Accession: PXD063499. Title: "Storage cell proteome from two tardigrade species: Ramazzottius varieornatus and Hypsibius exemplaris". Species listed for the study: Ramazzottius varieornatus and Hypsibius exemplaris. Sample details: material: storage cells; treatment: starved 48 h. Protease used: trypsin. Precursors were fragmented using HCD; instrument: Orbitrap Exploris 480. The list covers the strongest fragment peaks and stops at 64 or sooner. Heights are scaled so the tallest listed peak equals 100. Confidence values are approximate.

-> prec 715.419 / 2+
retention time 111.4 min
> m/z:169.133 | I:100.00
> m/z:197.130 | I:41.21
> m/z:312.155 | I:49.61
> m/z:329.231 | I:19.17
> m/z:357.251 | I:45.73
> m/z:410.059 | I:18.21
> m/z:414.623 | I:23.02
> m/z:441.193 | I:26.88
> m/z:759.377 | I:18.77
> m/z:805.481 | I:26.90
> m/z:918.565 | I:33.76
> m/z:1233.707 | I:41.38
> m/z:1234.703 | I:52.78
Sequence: PVDTVLSLTFPLK
Estimated probability: 0.90
PTMs: none; Chemical formula: C68H112N14O19; Theoretical neutral mass: 1428.8228 Da; Matched intensity: 79%; Backbone bonds with an ion: 5 of 12; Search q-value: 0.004; Protein match: glutamate dehydrogenase [NAD(P)(+)] (RvY_13295-1, A0A1D1VP89); Taxon: Ramazzottius varieornatus; Neutral mass: 1428.823 Da; Residues the ladder does not order: P1-V2, T4-V5, S7-F10, P11-K13
Assigned peaks: 169.13: a2+; 197.13: b2+; 312.16: b3+; 357.25: y3+; 805.48: y7+; 918.57: y8+; 1233.71: y11+; 1234.70: y11+ isotope